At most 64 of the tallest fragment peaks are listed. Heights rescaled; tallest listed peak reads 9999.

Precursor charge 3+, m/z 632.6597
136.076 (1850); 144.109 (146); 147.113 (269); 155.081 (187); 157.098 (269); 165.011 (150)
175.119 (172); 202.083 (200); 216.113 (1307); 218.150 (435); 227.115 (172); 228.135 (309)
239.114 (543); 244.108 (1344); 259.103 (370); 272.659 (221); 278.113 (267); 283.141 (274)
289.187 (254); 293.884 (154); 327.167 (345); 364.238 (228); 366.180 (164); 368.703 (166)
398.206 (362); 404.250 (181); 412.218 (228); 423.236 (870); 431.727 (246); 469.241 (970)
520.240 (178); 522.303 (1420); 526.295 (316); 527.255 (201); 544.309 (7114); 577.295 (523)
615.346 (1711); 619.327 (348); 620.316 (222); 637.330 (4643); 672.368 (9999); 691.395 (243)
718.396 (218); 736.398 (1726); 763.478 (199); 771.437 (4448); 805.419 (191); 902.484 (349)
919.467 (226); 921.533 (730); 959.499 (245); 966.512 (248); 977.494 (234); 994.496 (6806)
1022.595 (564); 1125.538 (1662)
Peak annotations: 147.113 (y1) | 218.150 (y2) | 289.187 (y3) | 544.309 (y6) | 272.659 (y6++) | 615.346 (y7) | 672.368 (y8) | 771.437 (y9) | 902.484 (y10) | 959.499 (y11) | 239.114 (b2) | 423.236 (b4) | 522.303 (b5) | 637.330 (b6) | 736.398 (b7) | 368.703 (b7++) | 412.218 (b8++) | 469.241 (b10++) | 994.496 (b11) | 1125.538 (b12) | 526.295 (y6-H2O) | 805.419 (b8-H2O) | 431.727 (b9-H2O++) | 919.467 (b10-H2O) | 155.081 (internal PG) | 157.098 (internal VG) | 202.083 (internal SGG) | 228.135 (internal VGA) | 259.103 (internal SGGG) | 283.141 (internal GAPG) | 327.167 (internal APGT) | 398.206 (internal PGTAA)
Matches:
1. HTALVDVSGGGMVGAPGTAAK (almost certain)
PTMs: none | Elemental formula: C80H134N24O27S | Calculated mass: 1894.9571 Da | Matched intensity: 83% | Bond coverage: 15 of 20 | Source protein: Aspartokinase (thrA, A0A060HPC4) | Measured neutral mass: 1894.957 Da | Order not shown by the fragments: H1-T2, A3-L4, P16-T18

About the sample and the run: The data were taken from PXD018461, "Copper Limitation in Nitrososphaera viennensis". Sample origin: Nitrososphaera viennensis EN76. The sample: strain: EN76; material: cells; treatment: copper limitation (TETA chelator); time: 13 days; extract: TRIzol protein extract. The sample was digested using trypsin. The instrument used was Q Exactive Plus. Charge deconvolution was applied to those fragments whose charge was readable.